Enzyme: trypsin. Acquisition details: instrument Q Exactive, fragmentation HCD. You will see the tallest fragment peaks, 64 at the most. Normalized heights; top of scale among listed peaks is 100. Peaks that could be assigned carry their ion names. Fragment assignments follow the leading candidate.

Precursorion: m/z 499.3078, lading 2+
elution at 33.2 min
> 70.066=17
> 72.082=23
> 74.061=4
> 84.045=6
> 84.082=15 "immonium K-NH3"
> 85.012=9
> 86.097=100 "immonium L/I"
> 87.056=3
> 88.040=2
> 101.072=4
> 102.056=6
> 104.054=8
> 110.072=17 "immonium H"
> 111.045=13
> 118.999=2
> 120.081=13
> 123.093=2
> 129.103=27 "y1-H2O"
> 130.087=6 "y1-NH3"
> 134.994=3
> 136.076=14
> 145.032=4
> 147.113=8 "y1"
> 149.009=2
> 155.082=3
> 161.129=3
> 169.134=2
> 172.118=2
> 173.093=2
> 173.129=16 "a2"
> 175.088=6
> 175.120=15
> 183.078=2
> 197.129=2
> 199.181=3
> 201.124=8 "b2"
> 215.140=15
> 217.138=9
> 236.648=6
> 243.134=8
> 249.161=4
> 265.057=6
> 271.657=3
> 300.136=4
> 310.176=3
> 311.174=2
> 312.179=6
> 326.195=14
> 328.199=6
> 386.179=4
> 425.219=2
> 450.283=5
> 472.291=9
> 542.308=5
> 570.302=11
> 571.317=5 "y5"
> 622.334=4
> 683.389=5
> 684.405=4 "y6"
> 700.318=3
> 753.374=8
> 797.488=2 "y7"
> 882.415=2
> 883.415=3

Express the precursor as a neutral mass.
Result 996.601 Da; calc: (m/z − 1.00728) × 2.

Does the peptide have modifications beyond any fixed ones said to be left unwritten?
No reportable modification.

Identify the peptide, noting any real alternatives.
- SLLLSSHIK (0.98)
Probably co-isolated: IEMGDFKR (2+), giving y1 175.120, b2 243.134, y3 450.283, y5 622.334, y6 753.374, y7 882.415